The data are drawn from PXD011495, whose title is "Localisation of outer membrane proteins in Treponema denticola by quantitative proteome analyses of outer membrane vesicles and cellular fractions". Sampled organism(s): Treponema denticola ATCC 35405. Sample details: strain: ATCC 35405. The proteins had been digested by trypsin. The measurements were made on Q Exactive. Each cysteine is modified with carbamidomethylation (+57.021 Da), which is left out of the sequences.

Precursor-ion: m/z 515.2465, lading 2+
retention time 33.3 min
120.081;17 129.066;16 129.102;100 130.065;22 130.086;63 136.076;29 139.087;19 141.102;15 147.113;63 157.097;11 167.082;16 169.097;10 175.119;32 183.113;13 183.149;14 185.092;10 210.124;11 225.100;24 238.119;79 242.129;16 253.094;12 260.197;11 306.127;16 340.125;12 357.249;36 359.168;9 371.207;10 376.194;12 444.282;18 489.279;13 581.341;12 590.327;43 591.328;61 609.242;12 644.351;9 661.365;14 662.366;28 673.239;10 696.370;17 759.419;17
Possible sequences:
- M[+15.9949]WDHSPLK, 99%
Modifications: oxidation on M1
Molecular formula: C46H68N12O13S
Bond coverage: 6 of 7
Organism: Treponema denticola
Measured neutral mass: 1028.478 Da
Stretches of unproven order: M1-W2
Fragment ions: y1-H2O+ (129.102); y1-NH3+ (130.086); y1+ (147.113); y3+ (357.249); y4+ (444.282); y6+ (696.370); a2+ (306.127); int. DHS (340.125); y5+ (581.341); b5-CH4SO+ (609.242); y2+ (260.197); b5+ (673.239)